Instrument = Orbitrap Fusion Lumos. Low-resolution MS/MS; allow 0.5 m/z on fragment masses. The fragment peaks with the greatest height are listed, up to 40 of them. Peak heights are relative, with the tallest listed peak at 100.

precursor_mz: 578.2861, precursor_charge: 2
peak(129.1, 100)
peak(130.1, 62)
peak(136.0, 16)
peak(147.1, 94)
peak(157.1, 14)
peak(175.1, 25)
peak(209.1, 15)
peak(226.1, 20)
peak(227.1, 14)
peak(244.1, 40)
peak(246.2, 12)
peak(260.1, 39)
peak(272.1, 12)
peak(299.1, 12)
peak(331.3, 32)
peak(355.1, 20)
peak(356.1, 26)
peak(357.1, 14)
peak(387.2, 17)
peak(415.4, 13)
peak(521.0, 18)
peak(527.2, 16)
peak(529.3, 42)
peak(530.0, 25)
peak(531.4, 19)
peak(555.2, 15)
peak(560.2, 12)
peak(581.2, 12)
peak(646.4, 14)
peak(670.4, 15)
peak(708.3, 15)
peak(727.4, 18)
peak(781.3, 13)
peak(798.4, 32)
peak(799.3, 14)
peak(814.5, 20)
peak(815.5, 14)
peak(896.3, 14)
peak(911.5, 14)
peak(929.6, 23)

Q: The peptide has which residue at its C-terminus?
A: Lysine, K.

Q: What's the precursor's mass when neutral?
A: 1154.558 Da; that is (m/z − 1.00728) times 2.

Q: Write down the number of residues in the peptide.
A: It has 10 residues.

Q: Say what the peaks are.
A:
* 147.1 = y1 +K
* 260.1 = y2 +I
* 331.3 = y3 +A
* 531.4 = y5 +TV
* 646.4 = y6 +D
* 244.1 = b2 +KD
* 896.3 = b8
* 129.1 = y1-H2O
* 814.5 = y8-H3PO4
* 929.6 = y9-H3PO4
* 226.1 = b2-H2O
* 527.2 = b5-H3PO4
* 708.3 = b6-H2O
* 727.4 = b7-H3PO4
* 798.4 = b8-H3PO4
* 911.5 = b9-H3PO4
* 529.3 = precursor-H3PO4²⁺
* 799.3 = b8-H3PO4 M+1

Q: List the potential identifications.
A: KDS[Phospho]VDTVAIK (99%)

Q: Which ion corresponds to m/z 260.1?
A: Ion: y2. m/z: 260.1. Corresponds to the last 2 residues (IK), charge 1+.